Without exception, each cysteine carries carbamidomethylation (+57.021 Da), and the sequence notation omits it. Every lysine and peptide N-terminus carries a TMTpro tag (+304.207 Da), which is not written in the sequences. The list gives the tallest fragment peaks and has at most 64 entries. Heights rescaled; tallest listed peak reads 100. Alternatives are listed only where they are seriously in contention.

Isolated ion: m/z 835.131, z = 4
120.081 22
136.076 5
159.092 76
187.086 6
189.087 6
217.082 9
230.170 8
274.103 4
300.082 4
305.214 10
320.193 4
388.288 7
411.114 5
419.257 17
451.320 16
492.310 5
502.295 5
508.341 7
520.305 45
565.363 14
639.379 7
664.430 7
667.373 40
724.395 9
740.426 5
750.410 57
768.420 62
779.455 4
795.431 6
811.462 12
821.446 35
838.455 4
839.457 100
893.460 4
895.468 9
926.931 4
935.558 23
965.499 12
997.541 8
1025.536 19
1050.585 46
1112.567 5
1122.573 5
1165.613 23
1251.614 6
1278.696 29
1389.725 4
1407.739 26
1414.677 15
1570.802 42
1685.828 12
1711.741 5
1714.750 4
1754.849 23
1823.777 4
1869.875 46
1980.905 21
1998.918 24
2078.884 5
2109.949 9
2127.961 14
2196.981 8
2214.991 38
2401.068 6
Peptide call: NTFTAWSEEDS(+79.97)DYEIDDRDVNK (very high, 98%)
Chemical formula: C128[13C]14H212N31[15N]4O55P; Bond coverage: 18 of 21; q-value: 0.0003; Order not shown by the fragments: E8-S11
Fragment ions: 451.32 = y1 | 565.36 = y2 | 664.43 = y3 | 779.46 = y4 | 935.56 = y5 | 1050.59 = y6 | 1165.61 = y7 | 1278.70 = y8 | 1407.74 = y9 | 1570.80 = y10 | 1685.83 = y11 | 419.26 = b1 | 520.31 = b2 | 667.37 = b3 | 768.42 = b4 | 839.46 = b5 | 1025.54 = b6 | 1112.57 = b7 | 1389.73 = y9-H2O | 1754.85 = y12-H3PO4 | 1869.88 = y13-H3PO4 | 1998.92 = y14-H3PO4 | 2078.88 = y14-H2O | 2127.96 = y15-H3PO4 | 2214.99 = y16-H3PO4 | 2401.07 = y17-H3PO4 | 502.30 = b2-H2O | 750.41 = b4-H2O | 821.45 = b5-H2O | 492.31 = a2 | 639.38 = a3 | 740.43 = a4 | 811.46 = a5 | 997.54 = a6 | 189.09 = int. SE-CO | 217.08 = int. SE | 120.08 = imm F | 136.08 = imm Y | 159.09 = imm W | 305.21 = intact tag

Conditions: Sampled organism(s): Mus musculus. Sample details: material: chondrocytes; extract: phosphopeptide enriched (Fe-NTA); fraction: 02. Digestion was done with trypsin. The data come from Orbitrap Fusion Lumos.